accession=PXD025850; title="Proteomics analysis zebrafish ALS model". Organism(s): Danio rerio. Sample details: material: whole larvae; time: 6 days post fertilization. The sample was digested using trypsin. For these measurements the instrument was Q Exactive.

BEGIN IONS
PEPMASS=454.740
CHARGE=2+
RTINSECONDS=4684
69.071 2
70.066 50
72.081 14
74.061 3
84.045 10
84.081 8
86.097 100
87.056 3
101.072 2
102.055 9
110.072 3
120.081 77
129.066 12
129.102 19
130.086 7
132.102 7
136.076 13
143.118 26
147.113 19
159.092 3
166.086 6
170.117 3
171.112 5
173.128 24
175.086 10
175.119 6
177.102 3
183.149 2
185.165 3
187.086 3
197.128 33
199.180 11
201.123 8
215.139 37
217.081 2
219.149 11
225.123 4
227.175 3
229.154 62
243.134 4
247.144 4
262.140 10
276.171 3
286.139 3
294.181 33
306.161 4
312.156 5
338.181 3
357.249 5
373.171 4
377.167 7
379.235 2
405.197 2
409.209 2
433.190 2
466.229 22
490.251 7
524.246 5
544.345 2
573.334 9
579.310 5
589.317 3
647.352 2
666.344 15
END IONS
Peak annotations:
  147.113 y1
  294.181 y2
  409.209 y3
  466.229 y4
  579.310 y5
  666.344 y6
  243.134 b2
  129.102 y1-H2O
  130.086 y1-NH3
  276.171 y2-H2O
  225.123 b2-H2O
  312.156 b3-H2O
  102.055 a1
  215.139 a2
  143.118 internal LG-CO
  171.112 internal LG
  173.128 internal IS-CO
  201.123 internal IS
  286.139 internal LGD
  373.171 internal SLGD
  84.045 immonium E-H2O
  84.081 immonium K-NH3
  86.097 immonium L/I
  120.081 immonium F
Suggested sequence: EISLGDFK - 99%
PTMs: none
Elemental formula: C41H65N9O14
Theoretical neutral mass: 907.4651 Da
Source protein: Thioredoxin-dependent peroxide reductase, mitochondrial (prdx3, Q5BJB9)
Precursor neutral mass: 907.465 Da
Residues the ladder does not order: E1-I2